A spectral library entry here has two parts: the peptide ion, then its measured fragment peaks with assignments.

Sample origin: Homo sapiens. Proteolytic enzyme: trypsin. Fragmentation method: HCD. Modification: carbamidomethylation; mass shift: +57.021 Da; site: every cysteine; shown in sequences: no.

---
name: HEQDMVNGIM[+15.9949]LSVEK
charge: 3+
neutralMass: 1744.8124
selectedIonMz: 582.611
Mz: [104.053, 105.070, 110.072, 120.081, 129.102, 130.086, 136.076, 143.118, 147.112, 185.165, 213.159, 240.134, 244.166, 250.118, 258.143, 267.109, 271.140, 276.155, 278.113, 327.202, 443.228, 462.254, 510.194, 575.282, 575.340, 613.242, 641.234, 658.376, 674.350, 722.375, 740.302, 777.449, 837.412, 892.481, 911.367, 933.447, 934.434, 942.527, 951.455, 1006.525]
h: [27, 59, 35, 23, 40, 24, 27, 23, 38, 97, 45, 24, 16, 33, 15, 23, 20, 19, 14, 25, 52, 23, 78, 34, 31, 13, 100, 33, 48, 69, 46, 30, 28, 16, 35, 14, 13, 15, 53, 22]
assignment: ["imm(M)", null, "imm(H)", null, "y1-H2O+", "y1-NH3+", null, null, "y1+", null, null, null, null, null, "y2-H2O+", "b2+", "internal VNG", "y2+", null, null, null, "y4+", "b4+", null, "y5+", "a5+", "b5+", "y6-CH4SO+", null, "y6+", "b6+", null, null, "y8+", "b8+", null, null, "y9-CH4SO+", null, "y9+"]
Match confidence: confident